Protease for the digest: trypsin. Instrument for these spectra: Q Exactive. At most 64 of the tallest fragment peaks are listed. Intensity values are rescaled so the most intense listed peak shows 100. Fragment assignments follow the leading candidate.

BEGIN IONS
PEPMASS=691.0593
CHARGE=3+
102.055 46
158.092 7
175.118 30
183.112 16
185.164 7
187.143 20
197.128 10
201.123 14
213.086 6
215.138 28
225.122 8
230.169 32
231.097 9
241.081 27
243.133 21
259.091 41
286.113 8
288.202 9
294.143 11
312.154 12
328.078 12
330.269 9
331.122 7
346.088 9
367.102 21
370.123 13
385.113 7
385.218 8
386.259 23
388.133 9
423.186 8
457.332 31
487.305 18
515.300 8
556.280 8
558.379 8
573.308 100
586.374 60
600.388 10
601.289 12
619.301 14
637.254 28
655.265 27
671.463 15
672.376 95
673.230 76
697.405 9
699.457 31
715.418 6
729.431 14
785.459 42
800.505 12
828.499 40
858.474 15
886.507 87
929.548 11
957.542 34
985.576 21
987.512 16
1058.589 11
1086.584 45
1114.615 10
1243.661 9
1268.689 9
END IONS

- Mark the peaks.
  y1 = 175.118 | y2 = 288.202 | y5 = 573.308 | y6 = 672.376 | y7 = 785.459 | y8 = 886.507 | y9 = 985.576 | y10 = 1114.615 | y11 = 1243.661 | b2 = 457.332 | b3 = 586.374 | b4 = 699.457 | b5 = 828.499 | b6 = 957.542 | b7 = 1086.584 | y1-NH3 = 158.092 | y3-NH3 = 385.218 | y5-NH3 = 556.280 | b9-H2O = 1268.689 | a3 = 558.379 | a4 = 671.463 | a5 = 800.505 | a6 = 929.548 | a7 = 1058.589 | internal VT-H2O = 183.112 | internal TL-CO = 187.143 | internal TL-H2O = 197.128 | internal VT = 201.123 | internal TL = 215.138 | internal EL-H2O = 225.122 | internal EE-CO = 231.097 | internal EE-H2O = 241.081 | internal EL = 243.133 | internal EE = 259.091 | internal GNN = 286.113 | internal EEE-H2O = 370.123 | internal EEE = 388.133 | internal K[TMT6plex]E = 487.305 | internal K[TMT6plex]EL = 600.388 | internal K[TMT6plex]ELE = 729.431 | Imm-E = 102.055 | tag ion = 230.169

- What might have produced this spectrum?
  VK[TMT6plex]ELEEEVTLVGNNLR
Probability correct: 99%

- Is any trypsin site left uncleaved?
  The enzyme failed to cut after K2, giving a count of 1.